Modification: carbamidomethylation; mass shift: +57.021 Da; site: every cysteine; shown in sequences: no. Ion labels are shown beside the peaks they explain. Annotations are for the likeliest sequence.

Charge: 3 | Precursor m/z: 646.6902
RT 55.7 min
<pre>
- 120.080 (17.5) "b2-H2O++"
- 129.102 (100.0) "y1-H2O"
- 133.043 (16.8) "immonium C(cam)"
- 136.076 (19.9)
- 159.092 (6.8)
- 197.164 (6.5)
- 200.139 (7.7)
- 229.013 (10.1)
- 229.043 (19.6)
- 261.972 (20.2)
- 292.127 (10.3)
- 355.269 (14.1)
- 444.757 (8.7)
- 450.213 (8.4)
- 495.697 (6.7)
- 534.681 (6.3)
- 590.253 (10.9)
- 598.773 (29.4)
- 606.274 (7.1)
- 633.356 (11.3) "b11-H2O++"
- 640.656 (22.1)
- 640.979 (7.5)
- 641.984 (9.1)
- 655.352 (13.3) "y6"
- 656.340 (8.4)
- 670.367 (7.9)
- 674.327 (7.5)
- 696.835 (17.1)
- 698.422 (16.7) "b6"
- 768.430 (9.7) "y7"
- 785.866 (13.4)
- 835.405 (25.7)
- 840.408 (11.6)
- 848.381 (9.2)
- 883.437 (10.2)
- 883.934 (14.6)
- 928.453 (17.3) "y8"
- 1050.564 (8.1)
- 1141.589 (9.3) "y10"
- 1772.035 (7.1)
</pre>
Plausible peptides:
#1 KQLTNLVNVCLGSHINK (90%)
PTMs: only the fixed ones | Error: -1.5 ppm | Bond coverage: 5 of 16 | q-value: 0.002 | Protein match: Syndetin (VPS50, Q96JG6) | Position in protein: 930-946 | Organism: Homo sapiens | Stretches of unproven order: K1-L6, N8-V9, G12-K17

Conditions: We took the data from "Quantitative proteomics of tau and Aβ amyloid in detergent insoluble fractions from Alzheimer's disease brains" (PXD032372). In terms of species, the sample is from Homo sapiens. Conditions of this sample: material: frontal cortex; clinical group: Alzheimer's disease. Proteins were cut into peptides with Lys-N. Setup: Orbitrap Eclipse, HCD.